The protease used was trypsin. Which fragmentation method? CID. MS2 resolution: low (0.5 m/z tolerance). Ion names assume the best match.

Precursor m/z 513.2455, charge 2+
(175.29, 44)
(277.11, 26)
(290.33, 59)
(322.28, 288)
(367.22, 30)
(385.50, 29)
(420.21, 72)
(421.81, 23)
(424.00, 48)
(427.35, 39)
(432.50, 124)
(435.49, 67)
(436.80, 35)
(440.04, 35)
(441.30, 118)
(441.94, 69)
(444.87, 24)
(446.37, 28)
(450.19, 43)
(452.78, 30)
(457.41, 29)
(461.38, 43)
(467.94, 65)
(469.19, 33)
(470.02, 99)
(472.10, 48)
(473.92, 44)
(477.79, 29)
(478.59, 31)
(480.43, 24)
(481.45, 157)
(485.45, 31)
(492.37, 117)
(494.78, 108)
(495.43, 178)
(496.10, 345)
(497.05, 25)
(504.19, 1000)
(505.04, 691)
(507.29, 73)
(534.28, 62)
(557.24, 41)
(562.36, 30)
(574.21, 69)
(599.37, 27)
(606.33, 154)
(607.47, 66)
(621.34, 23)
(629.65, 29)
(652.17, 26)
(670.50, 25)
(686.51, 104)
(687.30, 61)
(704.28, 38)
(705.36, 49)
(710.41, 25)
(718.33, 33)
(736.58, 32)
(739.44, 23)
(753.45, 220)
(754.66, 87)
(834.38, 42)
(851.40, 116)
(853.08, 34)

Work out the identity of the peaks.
[(175.29, "y(1) +R"), (322.28, "y(2) +F"), (492.37, "y(4) +GL"), (606.33, "y(5) +N"), (753.45, "y(6) +M[+15.9949]"), (441.30, "y(7)++ +Q"), (470.02, "y(8)++ +G"), (420.21, "b(4)"), (534.28, "b(5) +N"), (704.28, "b(7) +GL"), (851.40, "b(8) +F"), (574.21, "b(6)-NH3"), (834.38, "b(8)-NH3"), (504.19, "parent-H2O++"), (607.47, "y(5) isotope")]

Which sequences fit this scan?
SGQM[+15.9949]NGLFR (near certain)